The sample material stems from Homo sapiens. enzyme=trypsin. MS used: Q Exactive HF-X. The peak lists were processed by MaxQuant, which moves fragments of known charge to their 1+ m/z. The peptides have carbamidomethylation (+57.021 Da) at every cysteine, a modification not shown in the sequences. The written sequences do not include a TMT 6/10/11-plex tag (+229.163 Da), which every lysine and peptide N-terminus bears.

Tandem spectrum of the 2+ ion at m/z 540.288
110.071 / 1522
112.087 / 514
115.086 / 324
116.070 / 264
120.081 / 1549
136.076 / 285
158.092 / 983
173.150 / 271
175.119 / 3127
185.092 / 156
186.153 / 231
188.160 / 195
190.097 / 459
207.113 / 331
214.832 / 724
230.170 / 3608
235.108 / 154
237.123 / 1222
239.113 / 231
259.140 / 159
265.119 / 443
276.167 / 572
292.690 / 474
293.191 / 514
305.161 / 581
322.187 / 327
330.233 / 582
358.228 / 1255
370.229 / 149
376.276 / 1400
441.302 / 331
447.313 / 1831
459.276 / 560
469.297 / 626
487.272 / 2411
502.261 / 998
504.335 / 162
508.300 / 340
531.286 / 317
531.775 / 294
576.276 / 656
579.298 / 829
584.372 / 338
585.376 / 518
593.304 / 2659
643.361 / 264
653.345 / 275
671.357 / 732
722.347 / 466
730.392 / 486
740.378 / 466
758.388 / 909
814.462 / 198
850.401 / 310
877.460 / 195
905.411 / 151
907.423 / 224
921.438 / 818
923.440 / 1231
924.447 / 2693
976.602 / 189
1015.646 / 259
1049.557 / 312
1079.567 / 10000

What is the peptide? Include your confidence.
QEPSSFR - high, 95%

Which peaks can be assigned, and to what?
112.087 (R-NH3 immonium), 120.081 (F immonium), 158.092 (y1-NH3), 175.119 (y1), 230.170 (whole tag), 305.161 (y2-NH3), 322.187 (y2), 330.233 (a1), 358.228 (b1), 459.276 (a2), 487.272 (b2), 531.286 (prec-H2O++), 531.775 (prec-NH3++), 576.276 (y5-NH3), 593.304 (y5), 643.361 (a4), 653.345 (b4-H2O), 671.357 (b4), 722.347 (y6), 730.392 (a5), 740.378 (b5-H2O), 758.388 (b5), 1079.567 (prec)

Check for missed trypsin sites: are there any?
No missed sites.

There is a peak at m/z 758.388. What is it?
The m/z 758.388 peak is b5, meaning the first 5 residues (QEPSS), charge 1+.

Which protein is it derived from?
3'-5' RNA helicase YTHDC2 (YTHDC2, Q9H6S0), residues 1075 to 1081; number of other genes with the same peptide: 1.

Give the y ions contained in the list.
y1, y2, y5 and y6.